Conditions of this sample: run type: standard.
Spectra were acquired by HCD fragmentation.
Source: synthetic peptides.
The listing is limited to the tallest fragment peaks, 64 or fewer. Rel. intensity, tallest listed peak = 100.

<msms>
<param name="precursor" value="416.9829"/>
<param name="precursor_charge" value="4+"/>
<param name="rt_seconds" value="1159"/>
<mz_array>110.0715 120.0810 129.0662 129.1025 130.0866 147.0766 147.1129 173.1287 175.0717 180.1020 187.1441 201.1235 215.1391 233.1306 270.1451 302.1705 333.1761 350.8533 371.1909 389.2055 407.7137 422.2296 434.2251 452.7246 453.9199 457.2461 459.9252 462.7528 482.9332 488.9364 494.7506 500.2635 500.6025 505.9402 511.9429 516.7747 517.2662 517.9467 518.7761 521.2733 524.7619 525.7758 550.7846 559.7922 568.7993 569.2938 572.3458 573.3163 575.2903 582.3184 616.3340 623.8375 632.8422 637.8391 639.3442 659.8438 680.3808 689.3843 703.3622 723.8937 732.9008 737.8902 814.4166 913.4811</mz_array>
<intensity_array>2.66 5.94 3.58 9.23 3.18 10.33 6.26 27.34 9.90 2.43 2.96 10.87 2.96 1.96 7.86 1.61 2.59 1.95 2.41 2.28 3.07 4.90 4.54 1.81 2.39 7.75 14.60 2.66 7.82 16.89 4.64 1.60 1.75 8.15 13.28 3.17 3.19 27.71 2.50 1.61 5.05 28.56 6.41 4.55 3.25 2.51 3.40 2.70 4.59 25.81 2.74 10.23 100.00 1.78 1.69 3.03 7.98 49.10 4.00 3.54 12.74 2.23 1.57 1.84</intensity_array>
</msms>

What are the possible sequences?
* ISSLTLHVRSHTGEK (99%)

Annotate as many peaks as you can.
110.0715 = imm(H), 129.1025 = y1-H2O+, 130.0866 = y1-NH3+, 147.0766 = int. SS-CO, 147.1129 = y1+, 173.1287 = a2+, 175.0717 = int. SS, 187.1441 = int. LT-CO, 201.1235 = b2+, 215.1391 = int. LT, 270.1451 = b3-H2O+, 302.1705 = int. SLT, 333.1761 = y3+, 350.8533 = y9+++, 389.2055 = int. SSLT, 407.7137 = y7++, 422.2296 = y11+++, 434.2251 = y4+, 457.2461 = y8++, 459.9252 = y12+++, 488.9364 = y13+++, 516.7747 = y9-H2O++, 517.2662 = y9-NH3++, 517.9467 = y14+++, 525.7758 = y9++, 573.3163 = y10-H2O++, 582.3184 = y10++, 623.8375 = y11-H2O++, 632.8422 = y11++, 680.3808 = y12-H2O++, 689.3843 = y12++, 723.8937 = y13-H2O++, 732.9008 = y13++, 814.4166 = y7+, 913.4811 = y8+

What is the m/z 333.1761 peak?
The identity of the m/z 333.1761 peak is y3+: the last 3 residues (GEK), charge 1+.

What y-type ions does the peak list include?
y1, y3, y4, y7, y8, y9, y10, y11, y12, y13 and y14.

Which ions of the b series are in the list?
b2.

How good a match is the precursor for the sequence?
Using the theoretical m/z of 416.9824, one obtains an error of +1.2 ppm.